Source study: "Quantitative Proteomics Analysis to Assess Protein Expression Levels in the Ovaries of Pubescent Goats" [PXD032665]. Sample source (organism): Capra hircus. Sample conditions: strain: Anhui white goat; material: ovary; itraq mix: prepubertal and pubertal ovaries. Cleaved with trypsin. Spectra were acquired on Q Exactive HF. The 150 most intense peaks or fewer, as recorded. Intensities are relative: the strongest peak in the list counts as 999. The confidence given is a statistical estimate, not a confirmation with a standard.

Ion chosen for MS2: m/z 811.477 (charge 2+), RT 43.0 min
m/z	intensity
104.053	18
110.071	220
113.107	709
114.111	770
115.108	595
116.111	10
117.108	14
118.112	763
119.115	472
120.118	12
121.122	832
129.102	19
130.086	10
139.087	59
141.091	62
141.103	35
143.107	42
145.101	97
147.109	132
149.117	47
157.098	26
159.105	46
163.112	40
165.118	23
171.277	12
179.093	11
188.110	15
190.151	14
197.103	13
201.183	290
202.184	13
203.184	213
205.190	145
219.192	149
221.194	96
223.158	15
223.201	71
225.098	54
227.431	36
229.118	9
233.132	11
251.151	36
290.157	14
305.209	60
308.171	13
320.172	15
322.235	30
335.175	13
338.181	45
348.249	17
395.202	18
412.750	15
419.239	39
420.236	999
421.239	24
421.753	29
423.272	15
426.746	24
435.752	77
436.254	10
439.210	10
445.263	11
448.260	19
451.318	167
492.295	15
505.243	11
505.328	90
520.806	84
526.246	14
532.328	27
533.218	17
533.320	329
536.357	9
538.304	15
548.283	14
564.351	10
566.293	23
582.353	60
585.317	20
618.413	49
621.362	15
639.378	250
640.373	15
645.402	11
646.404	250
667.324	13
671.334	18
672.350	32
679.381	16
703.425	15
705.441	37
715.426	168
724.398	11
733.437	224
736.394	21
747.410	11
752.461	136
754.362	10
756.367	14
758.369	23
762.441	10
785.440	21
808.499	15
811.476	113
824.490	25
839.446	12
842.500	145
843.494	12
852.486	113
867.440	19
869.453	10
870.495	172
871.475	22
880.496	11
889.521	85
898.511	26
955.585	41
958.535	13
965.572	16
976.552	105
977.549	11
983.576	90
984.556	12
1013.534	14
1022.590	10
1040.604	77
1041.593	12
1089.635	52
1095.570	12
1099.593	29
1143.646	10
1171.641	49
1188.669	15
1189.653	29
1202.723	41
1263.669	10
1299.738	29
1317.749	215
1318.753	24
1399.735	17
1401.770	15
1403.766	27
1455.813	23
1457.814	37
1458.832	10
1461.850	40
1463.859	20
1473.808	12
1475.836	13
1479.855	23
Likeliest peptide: (itraq8)-DILSHLGMK(itraq8)
Estimated confidence: near certain
Other candidates: -
Mods: an iTRAQ 8-plex tag on the N-terminus and an iTRAQ 8-plex tag on K9 | Elemental formula: C58[13C]14H124N18[15N]2O19S | Theoretical neutral mass: 1620.9483 Da | Share of listed intensity explained: 73% | Cleavages seen: 8 of 8
Fragment assignments: 451.318 y1, 582.353 y2, 639.378 y3, 752.461 y4, 889.521 y5, 445.263 y5++, 976.552 y6, 1089.635 y7, 1202.723 y8, 420.236 b1, 533.320 b2, 646.404 b3, 733.437 b4, 870.495 b5, 435.752 b5++, 983.576 b6, 492.295 b6++, 1040.604 b7, 520.806 b7++, 1171.641 b8, 958.535 y6-H2O, 715.426 b4-H2O, 852.486 b5-H2O, 426.746 b5-H2O++, 965.572 b6-H2O, 1022.590 b7-H2O, 505.328 a2, 618.413 a3, 705.441 a4, 842.500 a5, 955.585 a6, 1143.646 a8, 811.476 precursor++, 197.103 SH-CO internal, 225.098 SH internal, 251.151 HL internal, 308.171 HLG internal, 320.172 LSH-H2O internal, 338.181 LSH internal, 395.202 SHLG internal, 439.210 HLGM internal, 104.053 Imm-M, 110.071 Imm-H, 113.107 reporter, 114.111 reporter, 115.108 reporter, 116.111 reporter, 117.108 reporter, 118.112 reporter, 119.115 reporter, 120.118 reporter, 121.122 reporter, 421.239 b1 isotope, 436.254 b5++ isotope, 977.549 y6 isotope